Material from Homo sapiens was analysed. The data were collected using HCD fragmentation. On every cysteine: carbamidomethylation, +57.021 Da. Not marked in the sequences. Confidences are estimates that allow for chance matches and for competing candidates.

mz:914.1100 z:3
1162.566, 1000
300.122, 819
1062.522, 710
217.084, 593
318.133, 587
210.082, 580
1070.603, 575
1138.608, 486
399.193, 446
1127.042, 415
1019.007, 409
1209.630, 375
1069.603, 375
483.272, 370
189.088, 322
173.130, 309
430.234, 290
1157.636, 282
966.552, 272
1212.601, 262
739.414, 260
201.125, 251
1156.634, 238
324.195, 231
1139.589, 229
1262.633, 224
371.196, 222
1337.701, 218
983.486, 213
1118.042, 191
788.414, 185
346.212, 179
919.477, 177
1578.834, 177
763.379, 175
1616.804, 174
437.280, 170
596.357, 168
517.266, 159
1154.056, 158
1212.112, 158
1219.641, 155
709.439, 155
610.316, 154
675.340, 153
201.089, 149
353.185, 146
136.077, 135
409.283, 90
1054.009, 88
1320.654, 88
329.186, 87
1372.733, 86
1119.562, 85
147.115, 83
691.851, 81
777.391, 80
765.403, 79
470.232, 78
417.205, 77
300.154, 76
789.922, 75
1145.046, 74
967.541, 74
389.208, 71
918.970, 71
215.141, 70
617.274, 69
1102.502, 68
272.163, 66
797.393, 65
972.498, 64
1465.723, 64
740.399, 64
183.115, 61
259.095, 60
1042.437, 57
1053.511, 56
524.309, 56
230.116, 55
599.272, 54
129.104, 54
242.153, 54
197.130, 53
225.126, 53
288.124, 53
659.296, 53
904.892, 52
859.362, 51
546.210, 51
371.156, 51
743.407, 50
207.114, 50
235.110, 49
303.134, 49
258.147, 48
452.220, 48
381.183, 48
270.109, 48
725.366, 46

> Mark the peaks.
1162.566: y21^2
300.122: b3-18
1062.522: y19^2
217.084: b2
318.133: b3
1138.608: y10
399.193: b4-18
1127.042: y20^2
1019.007: y18^2
1209.630: y11
483.272: y4
189.088: a2
966.552: y8
201.125: y2-17
1262.633: y23^2
371.196: internal ELQ
1337.701: y12
983.486: y17^2
1118.042: y20-18^2
346.212: y3
1578.834: y14
596.357: y5
1154.056: y21-17^2
1212.112: y22^2
709.439: y6
201.089: internal AE
353.185: internal ELQ-18
1054.009: y19-17^2
1320.654: y12-17
329.186: y3-17
147.115: y1
470.232: b5-18
417.205: b4
789.922: y14^2
389.208: a4
918.970: y16^2
617.274: b6
272.163: internal TVA
259.095: internal EE
1053.511: y19-18^2
599.272: b6-18
129.104: y1-18
242.153: internal LQ
288.124: internal AES
270.109: internal AES-18

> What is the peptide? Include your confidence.
SETVAESAEEELQQAGDQELLHQAK, 0.99

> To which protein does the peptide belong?
Synapse-associated protein 1 (SYAP1, Q96A49), residues 31 to 55.

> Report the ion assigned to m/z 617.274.
mz=617.274; ion=b6; description=the first 6 residues (SETVAE), charge 1+